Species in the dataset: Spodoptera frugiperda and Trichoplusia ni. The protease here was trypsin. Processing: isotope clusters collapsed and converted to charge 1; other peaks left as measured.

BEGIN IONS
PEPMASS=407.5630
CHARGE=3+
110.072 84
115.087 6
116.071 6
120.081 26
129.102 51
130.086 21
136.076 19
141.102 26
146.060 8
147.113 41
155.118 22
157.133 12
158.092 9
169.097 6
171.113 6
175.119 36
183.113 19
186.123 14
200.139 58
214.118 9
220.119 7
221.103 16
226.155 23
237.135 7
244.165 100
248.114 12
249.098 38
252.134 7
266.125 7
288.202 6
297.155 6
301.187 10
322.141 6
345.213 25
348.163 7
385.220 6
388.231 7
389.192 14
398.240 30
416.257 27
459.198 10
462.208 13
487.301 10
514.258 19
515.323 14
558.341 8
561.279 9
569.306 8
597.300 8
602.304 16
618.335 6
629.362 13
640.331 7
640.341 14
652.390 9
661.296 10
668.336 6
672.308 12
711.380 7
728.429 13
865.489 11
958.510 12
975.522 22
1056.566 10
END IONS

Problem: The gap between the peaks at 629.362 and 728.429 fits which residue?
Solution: The match is valine (V): gap 99.067, residue mass 99.068.

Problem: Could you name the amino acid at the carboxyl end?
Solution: K, that is, lysine.

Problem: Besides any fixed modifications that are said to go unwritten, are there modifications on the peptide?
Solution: No, none to report.

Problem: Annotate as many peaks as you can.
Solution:
- 147.113: y1 +K
- 244.165: y2 +P
- 345.213: y3 +T
- 515.323: y5 +VA
- 629.362: y6 +N
- 728.429: y7 +V
- 865.489: y8 +H
- 129.102: y1-H2O
- 130.086: y1-NH3
- 226.155: y2-H2O
- 398.240: y4-H2O
- 1056.566: b10-H2O
- 200.139: a2
- 171.113: internal VA
- 186.123: internal VN-CO
- 214.118: internal VN
- 237.135: internal HV
- 266.125: internal QH
- 110.072: imm. H

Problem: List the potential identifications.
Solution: NIQHVNVATPK
Match probability: 99%

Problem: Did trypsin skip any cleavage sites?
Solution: Missed sites: 0.

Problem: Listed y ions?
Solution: y1, y2, y3, y5, y6, y7 and y8.

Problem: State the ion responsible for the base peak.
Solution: m/z 244.165 corresponds to y2, i.e. the last 2 residues (PK), charge 1+.